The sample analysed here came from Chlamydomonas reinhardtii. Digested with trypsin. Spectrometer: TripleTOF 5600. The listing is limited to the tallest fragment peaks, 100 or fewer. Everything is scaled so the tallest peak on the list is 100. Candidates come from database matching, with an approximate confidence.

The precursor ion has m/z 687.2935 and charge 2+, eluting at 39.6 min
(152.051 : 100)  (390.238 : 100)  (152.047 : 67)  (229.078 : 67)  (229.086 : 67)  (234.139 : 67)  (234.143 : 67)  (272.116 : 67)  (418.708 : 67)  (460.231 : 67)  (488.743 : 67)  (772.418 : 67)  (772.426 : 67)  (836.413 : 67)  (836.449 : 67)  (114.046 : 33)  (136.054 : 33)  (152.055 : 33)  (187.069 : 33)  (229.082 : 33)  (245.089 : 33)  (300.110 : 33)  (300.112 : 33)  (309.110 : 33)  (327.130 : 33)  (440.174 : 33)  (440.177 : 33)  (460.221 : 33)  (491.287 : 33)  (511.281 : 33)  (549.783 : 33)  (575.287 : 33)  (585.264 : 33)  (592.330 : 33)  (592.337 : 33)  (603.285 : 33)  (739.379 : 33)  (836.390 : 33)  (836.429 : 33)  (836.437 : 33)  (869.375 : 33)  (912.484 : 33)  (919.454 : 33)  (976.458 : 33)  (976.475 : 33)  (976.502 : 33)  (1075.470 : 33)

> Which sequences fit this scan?
(ac)-ADAGT(ph)PM(ox)TTGVSK (confidence 99%)

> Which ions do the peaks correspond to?
b(2)	229.082
y(2)	234.143
y(4)	390.238
y(8)++	418.708
b(5)-H3PO4	440.177
y(9)-H3PO4++	460.231
y(10)-H3PO4++	488.743
y(5)	491.287
y(6)	592.330
y(7)	739.379
y(8)-CH4SO	772.418
y(8)	836.413
y(9)-H3PO4	919.454
y(10)-H3PO4	976.475

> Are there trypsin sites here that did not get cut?
None present.

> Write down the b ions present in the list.
b2.